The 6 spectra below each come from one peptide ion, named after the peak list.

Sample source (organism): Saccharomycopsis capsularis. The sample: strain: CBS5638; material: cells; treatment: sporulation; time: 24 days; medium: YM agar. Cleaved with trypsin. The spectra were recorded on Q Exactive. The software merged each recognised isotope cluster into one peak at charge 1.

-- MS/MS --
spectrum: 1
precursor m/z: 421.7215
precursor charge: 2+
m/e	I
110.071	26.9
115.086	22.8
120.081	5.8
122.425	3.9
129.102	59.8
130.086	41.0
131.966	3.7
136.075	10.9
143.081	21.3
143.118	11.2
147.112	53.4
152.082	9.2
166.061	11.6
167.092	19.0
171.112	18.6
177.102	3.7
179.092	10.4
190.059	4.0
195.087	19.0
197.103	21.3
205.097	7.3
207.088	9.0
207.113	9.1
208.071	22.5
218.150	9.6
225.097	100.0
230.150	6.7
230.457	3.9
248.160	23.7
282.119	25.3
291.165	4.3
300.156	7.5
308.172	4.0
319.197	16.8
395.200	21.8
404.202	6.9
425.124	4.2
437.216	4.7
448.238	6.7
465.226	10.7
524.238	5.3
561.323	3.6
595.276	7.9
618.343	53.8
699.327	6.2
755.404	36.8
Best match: SHGIEATK
Probability correct: 99%
Share of listed intensity explained: 75%
Backbone bonds with an ion: 7 of 7
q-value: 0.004
Neutral mass: 841.428 Da
Order not shown by the fragments: none
Annotated peaks: 110.071 H immonium; 129.102 y_1-H2O; 130.086 y_1-NH3; 143.118 int GI-CO; 147.112 y_1; 167.092 int HG-CO; 171.112 int GI; 195.087 int HG; 197.103 a_2; 207.088 b_2-H2O; 225.097 b_2; 230.150 y_2-H2O; 248.160 y_2; 282.119 b_3; 300.156 int GIE; 308.172 int HGI; 319.197 y_3; 395.200 b_4; 448.238 y_4; 524.238 b_5; 561.323 y_5; 595.276 b_6; 618.343 y_6; 755.404 y_7

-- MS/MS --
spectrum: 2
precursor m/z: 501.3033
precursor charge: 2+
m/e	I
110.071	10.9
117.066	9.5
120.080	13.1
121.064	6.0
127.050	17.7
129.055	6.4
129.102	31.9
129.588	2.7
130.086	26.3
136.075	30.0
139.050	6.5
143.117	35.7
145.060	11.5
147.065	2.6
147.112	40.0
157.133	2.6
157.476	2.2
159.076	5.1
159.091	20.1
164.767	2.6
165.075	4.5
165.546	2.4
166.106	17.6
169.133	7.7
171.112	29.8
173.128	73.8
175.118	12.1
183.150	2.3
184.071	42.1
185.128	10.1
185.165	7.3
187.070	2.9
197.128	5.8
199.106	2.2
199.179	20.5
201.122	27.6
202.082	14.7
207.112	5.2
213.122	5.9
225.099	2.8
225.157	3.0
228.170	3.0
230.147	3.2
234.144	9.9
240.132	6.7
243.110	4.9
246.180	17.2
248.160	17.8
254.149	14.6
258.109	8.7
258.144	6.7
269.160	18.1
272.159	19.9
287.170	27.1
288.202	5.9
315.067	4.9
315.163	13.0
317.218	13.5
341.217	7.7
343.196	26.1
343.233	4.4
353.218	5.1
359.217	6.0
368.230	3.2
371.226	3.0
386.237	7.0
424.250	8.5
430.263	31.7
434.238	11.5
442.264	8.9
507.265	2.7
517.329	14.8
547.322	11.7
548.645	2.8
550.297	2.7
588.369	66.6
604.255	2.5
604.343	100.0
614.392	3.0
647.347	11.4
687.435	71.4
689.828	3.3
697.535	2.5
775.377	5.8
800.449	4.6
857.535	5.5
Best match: GSGLVASIAVK
Probability correct: 98%
Share of listed intensity explained: 42%
Backbone bonds with an ion: 8 of 10
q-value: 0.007
Neutral mass: 1000.592 Da
Order not shown by the fragments: G1-S2, S7-I8
Annotated peaks: 117.066 a_2; 127.050 b_2-H2O; 129.102 y_1-H2O; 130.086 y_1-NH3; 145.060 b_2; 147.112 y_1; 184.071 b_3-H2O; 202.082 b_3; 228.170 y_2-H2O; 240.132 int SGL-H2O; 246.180 y_2; 254.149 int ASI-H2O; 258.144 int SGL; 272.159 int ASI; 287.170 a_4; 315.163 b_4; 317.218 y_3; 341.217 int GLVA; 343.196 int ASIA; 371.226 int LVAS; 517.329 y_5; 588.369 y_6; 687.435 y_7; 857.535 y_9

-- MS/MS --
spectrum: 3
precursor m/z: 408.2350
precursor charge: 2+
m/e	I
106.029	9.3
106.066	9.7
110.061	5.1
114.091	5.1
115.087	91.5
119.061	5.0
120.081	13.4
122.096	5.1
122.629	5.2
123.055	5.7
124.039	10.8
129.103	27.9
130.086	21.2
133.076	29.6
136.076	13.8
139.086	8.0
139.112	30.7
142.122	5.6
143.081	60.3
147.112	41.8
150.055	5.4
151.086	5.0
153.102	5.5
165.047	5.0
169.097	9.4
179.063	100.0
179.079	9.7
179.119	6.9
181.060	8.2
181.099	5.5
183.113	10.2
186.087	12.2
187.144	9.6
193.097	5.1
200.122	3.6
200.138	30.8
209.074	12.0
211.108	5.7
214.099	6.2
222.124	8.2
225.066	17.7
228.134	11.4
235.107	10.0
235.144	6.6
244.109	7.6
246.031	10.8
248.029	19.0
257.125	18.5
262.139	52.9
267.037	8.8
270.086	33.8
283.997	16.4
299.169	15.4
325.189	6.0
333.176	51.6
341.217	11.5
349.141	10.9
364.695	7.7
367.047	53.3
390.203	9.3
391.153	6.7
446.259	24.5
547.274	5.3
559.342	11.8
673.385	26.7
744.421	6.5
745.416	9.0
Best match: AANLLADK
Probability correct: 98%
Share of listed intensity explained: 41%
Backbone bonds with an ion: 7 of 7
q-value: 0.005
Neutral mass: 814.455 Da
Order not shown by the fragments: none
Annotated peaks: 115.087 a_2; 129.103 y_1-H2O; 130.086 y_1-NH3; 143.081 b_2; 147.112 y_1; 257.125 b_3; 262.139 y_2; 299.169 int ANL; 333.176 y_3; 341.217 int NLL; 446.259 y_4; 559.342 y_5; 673.385 y_6; 744.421 y_7

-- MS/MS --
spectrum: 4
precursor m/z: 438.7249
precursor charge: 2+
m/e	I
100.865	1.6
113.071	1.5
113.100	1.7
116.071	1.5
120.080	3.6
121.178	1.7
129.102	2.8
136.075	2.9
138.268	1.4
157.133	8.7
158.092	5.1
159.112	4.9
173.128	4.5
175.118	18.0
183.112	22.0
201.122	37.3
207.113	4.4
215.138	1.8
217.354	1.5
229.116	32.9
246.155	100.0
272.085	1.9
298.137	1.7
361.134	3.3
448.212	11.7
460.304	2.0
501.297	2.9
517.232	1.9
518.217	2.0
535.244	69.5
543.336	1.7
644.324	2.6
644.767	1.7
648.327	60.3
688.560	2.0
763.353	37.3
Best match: LDISSDAR
Probability correct: 95%
Share of listed intensity explained: 82%
Backbone bonds with an ion: 6 of 7
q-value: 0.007
Neutral mass: 875.435 Da
Order not shown by the fragments: S5-D6
Annotated peaks: 158.092 y_1-NH3; 175.118 y_1; 201.122 a_2; 229.116 b_2; 246.155 y_2; 361.134 int SSDA; 448.212 y_4; 517.232 y_5-H2O; 518.217 y_5-NH3; 535.244 y_5; 648.327 y_6; 763.353 y_7

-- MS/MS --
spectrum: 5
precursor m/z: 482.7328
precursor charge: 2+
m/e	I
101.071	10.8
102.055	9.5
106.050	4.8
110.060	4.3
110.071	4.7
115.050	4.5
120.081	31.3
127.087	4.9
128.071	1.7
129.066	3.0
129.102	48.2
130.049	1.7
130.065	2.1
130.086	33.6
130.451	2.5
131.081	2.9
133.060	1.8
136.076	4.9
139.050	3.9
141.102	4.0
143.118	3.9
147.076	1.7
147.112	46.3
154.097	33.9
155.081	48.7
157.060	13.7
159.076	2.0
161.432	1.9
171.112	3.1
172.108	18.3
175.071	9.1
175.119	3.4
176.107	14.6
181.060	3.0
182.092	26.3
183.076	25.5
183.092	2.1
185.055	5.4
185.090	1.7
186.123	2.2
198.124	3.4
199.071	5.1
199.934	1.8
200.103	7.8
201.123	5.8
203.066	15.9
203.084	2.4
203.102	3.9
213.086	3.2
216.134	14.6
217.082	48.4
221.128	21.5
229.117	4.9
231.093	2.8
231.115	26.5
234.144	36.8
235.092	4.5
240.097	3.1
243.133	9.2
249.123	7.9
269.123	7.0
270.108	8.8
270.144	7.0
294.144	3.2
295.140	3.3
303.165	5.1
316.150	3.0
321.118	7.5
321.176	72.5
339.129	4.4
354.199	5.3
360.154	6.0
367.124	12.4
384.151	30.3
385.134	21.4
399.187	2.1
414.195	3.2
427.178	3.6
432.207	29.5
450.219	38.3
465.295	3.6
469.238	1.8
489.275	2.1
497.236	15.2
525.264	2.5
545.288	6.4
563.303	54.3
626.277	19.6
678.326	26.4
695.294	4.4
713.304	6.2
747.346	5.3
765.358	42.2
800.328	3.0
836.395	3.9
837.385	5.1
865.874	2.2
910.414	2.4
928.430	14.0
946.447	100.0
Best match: QASDLESSK
Probability correct: 99%
Share of listed intensity explained: 62%
Backbone bonds with an ion: 8 of 8
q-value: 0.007
Neutral mass: 963.451 Da
Order not shown by the fragments: none
Annotated peaks: 101.071 a_1; 102.055 E immonium; 129.102 y_1-H2O; 130.086 y_1-NH3; 131.081 int AS-CO; 147.076 int SS-CO; 147.112 y_1; 157.060 int SS-H2O; 159.076 int AS; 172.108 a_2; 175.071 int SS; 182.092 b_2-H2O; 183.076 b_2-NH3; 185.055 int SD-H2O; 199.071 int ES-H2O; 200.103 b_2; 201.123 int DL-CO; 203.066 int SD; 216.134 y_2-H2O; 217.082 int ES; 229.117 int DL; 234.144 y_2; 243.133 int LE; 269.123 b_3-H2O; 270.108 b_3-NH3; 303.165 y_3-H2O; 316.150 int SDL; 321.176 y_3; 384.151 b_4-H2O; 385.134 b_4-NH3; 432.207 y_4-H2O; 450.219 y_4; 497.236 b_5-H2O; 545.288 y_5-H2O; 563.303 y_5; 626.277 b_6-H2O; 678.326 y_6; 713.304 b_7-H2O; 747.346 y_7-H2O; 765.358 y_7; 836.395 y_8

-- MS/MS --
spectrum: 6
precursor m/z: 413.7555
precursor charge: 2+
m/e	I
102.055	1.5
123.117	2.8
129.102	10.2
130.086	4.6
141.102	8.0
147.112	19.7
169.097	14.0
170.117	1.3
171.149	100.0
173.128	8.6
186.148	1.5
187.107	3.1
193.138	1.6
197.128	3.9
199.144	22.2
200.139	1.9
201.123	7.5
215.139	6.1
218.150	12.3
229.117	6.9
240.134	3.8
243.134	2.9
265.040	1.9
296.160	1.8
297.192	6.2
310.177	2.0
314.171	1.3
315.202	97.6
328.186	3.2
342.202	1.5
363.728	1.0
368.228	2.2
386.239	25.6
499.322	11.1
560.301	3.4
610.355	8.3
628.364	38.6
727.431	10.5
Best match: VVEIAPAK
Probability correct: 99%
Share of listed intensity explained: 94%
Backbone bonds with an ion: 7 of 7
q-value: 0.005
Neutral mass: 825.496 Da
Order not shown by the fragments: none
Annotated peaks: 102.055 E immonium; 129.102 y_1-H2O; 130.086 y_1-NH3; 141.102 int AP-CO; 147.112 y_1; 169.097 int AP; 171.149 a_2; 199.144 b_2; 200.139 y_2-H2O; 201.123 y_2-NH3; 215.139 int EI-CO; 218.150 y_2; 229.117 int VE; 240.134 int APA; 243.134 int EI; 296.160 int EIA-H2O; 297.192 y_3-H2O; 310.177 b_3-H2O; 314.171 int EIA; 315.202 y_3; 328.186 b_3; 342.202 int VEI; 368.228 y_4-H2O; 386.239 y_4; 499.322 y_5; 610.355 y_6-H2O; 628.364 y_6; 727.431 y_7